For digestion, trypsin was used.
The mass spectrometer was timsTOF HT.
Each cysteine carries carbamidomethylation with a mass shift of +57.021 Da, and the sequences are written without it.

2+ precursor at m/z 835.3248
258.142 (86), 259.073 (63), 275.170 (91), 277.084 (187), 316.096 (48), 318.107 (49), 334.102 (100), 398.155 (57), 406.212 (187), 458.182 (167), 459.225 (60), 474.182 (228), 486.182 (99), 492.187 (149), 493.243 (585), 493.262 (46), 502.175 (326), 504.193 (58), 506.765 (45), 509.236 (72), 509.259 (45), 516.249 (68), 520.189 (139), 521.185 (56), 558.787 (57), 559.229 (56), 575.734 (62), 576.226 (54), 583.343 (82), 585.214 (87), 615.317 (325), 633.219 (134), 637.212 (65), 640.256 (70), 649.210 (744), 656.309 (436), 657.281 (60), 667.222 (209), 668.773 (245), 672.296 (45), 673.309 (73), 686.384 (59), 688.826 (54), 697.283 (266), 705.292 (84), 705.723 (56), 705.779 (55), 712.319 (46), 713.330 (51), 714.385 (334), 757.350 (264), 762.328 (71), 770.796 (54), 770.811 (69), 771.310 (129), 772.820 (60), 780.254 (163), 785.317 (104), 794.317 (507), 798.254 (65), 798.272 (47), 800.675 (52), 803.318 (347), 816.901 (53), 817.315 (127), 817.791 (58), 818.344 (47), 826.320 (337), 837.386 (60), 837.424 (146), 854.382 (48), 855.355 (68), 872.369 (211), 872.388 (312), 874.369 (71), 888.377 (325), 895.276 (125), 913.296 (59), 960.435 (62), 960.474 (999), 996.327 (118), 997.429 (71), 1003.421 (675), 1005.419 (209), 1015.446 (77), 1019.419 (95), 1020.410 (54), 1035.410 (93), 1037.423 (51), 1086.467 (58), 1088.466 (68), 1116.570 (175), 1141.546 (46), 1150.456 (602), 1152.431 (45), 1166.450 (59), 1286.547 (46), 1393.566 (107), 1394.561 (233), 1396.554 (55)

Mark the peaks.
258.14  y2-NH3+
259.07  b2-H2O+
275.17  y2+
277.08  b2+
316.10  b3-H2O+
334.10  b3+
406.21  y3+
493.24  y4+
502.18  b4-H2O+
520.19  b4+
575.73  y9++
649.21  b5-H2O+
656.31  y5+
667.22  b5+
668.77  y10++
697.28  y11++
757.35  y6+
770.80  y12++
780.25  b6-H2O+
798.25  b6+
803.32  prec-CH4SO++
826.32  prec-H2O++
854.38  y7-H2O+
855.36  y7-NH3+
872.39  y7+
895.28  b7-H2O+
913.30  b7+
996.33  b8-H2O+
1003.42  y8+
1086.47  y9-CH4SO+
1150.46  y9+
1393.57  y11+

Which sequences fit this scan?
#1 EM[Oxidation]GWM[Oxidation]MDTYSMQK, probability 99%

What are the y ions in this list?
y2, y3, y4, y5, y6, y7, y8, y9, y10, y11 and y12.

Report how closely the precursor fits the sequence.
Referenced to the computed m/z of 835.3219, the error is +3.5 ppm.